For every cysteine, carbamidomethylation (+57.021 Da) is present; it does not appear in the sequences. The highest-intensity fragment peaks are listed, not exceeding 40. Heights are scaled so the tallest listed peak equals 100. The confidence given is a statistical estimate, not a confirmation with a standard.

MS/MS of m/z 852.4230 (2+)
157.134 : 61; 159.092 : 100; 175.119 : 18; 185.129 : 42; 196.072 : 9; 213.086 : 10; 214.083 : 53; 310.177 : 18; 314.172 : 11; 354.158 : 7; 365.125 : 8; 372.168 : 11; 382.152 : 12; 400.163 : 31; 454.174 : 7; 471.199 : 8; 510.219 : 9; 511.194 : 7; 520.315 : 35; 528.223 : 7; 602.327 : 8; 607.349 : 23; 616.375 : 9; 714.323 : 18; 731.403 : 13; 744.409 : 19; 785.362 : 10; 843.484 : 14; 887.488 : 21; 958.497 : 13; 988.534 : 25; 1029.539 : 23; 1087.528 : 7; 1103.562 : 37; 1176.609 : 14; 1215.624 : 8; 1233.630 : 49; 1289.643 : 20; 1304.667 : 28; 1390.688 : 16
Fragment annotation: [(157.134, "a2"), (159.092, "Imm-W"), (185.129, "b2"), (314.172, "b3"), (616.375, "y5"), (731.403, "y6"), (887.488, "y8"), (988.534, "y9"), (1103.562, "y10"), (1289.643, "y11"), (1390.688, "y12")]
ID: AIETWDTGVDENLLK (probable, 90%)
Mods: none
Elemental formula: C75H118N18O27
Calculated monoisotopic mass: 1702.8414 Da
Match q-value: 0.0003
Neutral mass: 1702.831 Da
Order taken from the database: A1-I2, G8-V9, E11-K15

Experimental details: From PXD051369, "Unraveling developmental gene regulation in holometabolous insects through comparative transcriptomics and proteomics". Sample from Bombyx mori. Cryo-milled whole animals lysed in LDS/DTT, short NuPAGE gel run, in-gel trypsin digestion, C18 StageTips; 50 cm C18 nanoLC, Orbitrap Exploris 480, positive mode, top-20 DDA; MaxQuant LFQ. Recorded for this sample: material: whole animal; time: pupa, day 3 post-pupation; stage: pupa. Enzymatic digestion was performed using trypsin. The mass spectrometer used was Orbitrap Exploris 480, with HCD as the fragmentation method.